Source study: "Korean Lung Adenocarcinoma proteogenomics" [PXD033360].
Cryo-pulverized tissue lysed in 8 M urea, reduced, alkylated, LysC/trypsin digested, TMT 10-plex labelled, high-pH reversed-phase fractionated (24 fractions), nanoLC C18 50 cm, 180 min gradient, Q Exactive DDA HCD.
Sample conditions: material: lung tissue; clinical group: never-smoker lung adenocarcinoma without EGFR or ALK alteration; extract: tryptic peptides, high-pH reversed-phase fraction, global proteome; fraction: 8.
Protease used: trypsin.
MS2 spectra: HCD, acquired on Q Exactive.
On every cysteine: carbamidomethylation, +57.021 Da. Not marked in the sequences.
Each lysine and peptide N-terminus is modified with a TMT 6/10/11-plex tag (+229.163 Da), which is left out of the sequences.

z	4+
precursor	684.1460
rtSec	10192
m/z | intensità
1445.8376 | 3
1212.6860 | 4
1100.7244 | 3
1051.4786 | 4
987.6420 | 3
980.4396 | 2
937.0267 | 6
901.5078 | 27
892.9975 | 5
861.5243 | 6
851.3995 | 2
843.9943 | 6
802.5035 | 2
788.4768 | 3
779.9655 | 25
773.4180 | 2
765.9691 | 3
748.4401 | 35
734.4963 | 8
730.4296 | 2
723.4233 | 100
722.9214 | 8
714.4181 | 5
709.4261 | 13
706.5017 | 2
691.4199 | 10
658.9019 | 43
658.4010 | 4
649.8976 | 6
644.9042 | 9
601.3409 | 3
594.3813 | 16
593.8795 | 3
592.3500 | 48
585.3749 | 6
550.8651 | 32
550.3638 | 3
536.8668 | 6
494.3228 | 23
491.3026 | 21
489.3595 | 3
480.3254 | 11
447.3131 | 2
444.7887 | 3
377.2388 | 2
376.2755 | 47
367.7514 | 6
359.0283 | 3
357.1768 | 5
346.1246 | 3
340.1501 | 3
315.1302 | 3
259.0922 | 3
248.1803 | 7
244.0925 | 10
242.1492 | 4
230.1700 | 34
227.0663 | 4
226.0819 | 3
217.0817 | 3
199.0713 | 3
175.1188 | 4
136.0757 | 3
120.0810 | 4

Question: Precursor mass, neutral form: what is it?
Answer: The m/z less the proton mass (1.00728), all multiplied by 4, is 2732.555 Da.

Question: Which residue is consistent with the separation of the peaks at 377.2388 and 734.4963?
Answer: A gap of 357.2575 fits lysine (K) with a TMT 6/10/11-plex tag, residue mass 357.2579.

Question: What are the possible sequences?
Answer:
1. FKPGVISEELQDALGVTDK [99%]

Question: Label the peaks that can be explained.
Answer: 723.4233 [b9^2+]; 592.3500 [y3]; 376.2755 [y1]; 658.9019 [b8^2+]; 748.4401 [y5]; 230.1700 [cleaved tag]; 550.8651 [b6^2+]; 901.5078 [b12^2+]; 779.9655 [b10^2+]; 494.3228 [b5^2+]; 491.3026 [y2]; 594.3813 [b7^2+]; 244.0925 [int(QD)]; 691.4199 [y4]; 734.4963 [b2]; 937.0267 [b13^2+]; 843.9943 [b11^2+]; 367.7514 [b2^2+]; 585.3749 [b7-18^2+]; 649.8976 [b8-18^2+]; 861.5243 [y6]; 714.4181 [b9-18^2+]; 357.1768 [int(LQD)]; 892.9975 [b12-17^2+]; 120.0810 [imm. F]; 242.1492 [int(LQ)]; 1445.8376 [b9]; 217.0817 [int(SE)]; 346.1246 [int(SEE)]; 987.6420 [b5]; 315.1302 [int(QDA)]; 259.0922 [int(EE)]; 444.7887 [b4^2+]; 1100.7244 [b6]; 199.0713 [int(SE-18)]; 730.4296 [y5-18]; 706.5017 [a2]; 377.2388 [b1]

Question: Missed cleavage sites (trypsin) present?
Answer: None present.